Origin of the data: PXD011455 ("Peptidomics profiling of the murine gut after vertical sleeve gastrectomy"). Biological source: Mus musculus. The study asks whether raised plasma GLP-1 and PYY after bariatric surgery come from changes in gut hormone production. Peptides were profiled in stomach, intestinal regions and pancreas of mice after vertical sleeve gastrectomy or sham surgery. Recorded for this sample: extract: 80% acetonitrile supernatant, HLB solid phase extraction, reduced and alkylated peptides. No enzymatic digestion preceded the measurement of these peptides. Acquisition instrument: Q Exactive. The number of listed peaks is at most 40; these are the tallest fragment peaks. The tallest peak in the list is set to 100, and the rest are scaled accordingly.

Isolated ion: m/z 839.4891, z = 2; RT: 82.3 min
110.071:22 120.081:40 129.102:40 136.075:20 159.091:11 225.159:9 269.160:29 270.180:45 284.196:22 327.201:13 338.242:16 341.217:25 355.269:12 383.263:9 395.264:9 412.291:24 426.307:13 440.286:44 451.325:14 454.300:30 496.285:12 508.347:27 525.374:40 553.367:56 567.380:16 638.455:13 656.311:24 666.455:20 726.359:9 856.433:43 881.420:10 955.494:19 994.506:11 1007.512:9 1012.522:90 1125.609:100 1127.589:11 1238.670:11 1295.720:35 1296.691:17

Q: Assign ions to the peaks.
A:
269.160	y2
496.285	y5
656.311	y6
856.433	y8
955.494	y9
1012.522	y10
1125.609	y11
1238.670	y12
1295.720	y13
270.180	b3
383.263	b4
440.286	b5
553.367	b6
666.455	b7
994.506	y10-H2O
129.102	a2
355.269	a4
412.291	a5
525.374	a6
638.455	a7
284.196	internal-GLL
341.217	internal-GLLG
110.071	H immonium

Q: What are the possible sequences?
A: VGLLGILGVSIC(cam)GGIHL (confident)

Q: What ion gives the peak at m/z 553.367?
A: The peak at m/z 553.367 is b6: the first 6 residues (VGLLGI), charge 1+.

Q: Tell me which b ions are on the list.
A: b3, b4, b5, b6 and b7.

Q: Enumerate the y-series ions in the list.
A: y2, y5, y6, y8, y9, y10, y11, y12 and y13.

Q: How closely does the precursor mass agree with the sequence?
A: Calc. m/z 839.4897, error -0.7 ppm.